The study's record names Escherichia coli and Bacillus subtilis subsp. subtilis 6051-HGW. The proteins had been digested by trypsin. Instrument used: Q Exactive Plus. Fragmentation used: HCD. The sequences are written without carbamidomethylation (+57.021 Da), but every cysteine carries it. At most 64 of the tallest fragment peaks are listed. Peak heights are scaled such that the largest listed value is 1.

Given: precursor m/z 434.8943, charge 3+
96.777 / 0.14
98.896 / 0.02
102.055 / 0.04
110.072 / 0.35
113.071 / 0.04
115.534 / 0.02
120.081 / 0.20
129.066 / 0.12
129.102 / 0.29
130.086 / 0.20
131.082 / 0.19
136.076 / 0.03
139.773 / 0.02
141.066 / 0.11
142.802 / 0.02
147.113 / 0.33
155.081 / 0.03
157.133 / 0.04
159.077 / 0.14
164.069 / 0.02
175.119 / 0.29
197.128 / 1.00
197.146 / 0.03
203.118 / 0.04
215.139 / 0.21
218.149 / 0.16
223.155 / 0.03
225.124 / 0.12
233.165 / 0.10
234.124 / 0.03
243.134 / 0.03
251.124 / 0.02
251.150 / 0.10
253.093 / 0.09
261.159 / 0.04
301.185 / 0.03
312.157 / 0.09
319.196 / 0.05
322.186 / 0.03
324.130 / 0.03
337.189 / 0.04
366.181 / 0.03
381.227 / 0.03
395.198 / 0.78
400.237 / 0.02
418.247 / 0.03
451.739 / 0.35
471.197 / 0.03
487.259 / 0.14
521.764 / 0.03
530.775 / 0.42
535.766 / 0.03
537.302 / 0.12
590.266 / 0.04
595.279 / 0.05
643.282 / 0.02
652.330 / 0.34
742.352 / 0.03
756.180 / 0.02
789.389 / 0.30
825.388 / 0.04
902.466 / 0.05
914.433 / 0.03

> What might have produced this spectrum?
ELSALHDAFTAK, 99%

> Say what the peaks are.
a1 (102.055), immonium H (110.072), immonium F (120.081), y1-H2O (129.102), y1-NH3 (130.086), int. SA-CO (131.082), int. SA-H2O (141.066), y1 (147.113), int. SA (159.077), a2 (215.139), y2 (218.149), int. LH-CO (223.155), b2-H2O (225.124), b2 (243.134), int. LH (251.150), int. HD (253.093), y3-H2O (301.185), b3-H2O (312.157), y3 (319.196), int. ALH (322.186), int. HDA (324.130), y7(2+) (395.198), y8(2+) (451.739), int. HDAF (471.197), y9(2+) (487.259), y10-H2O(2+) (521.764), y10(2+) (530.775), y5 (537.302), y6 (652.330), y7 (789.389), y8 (902.466)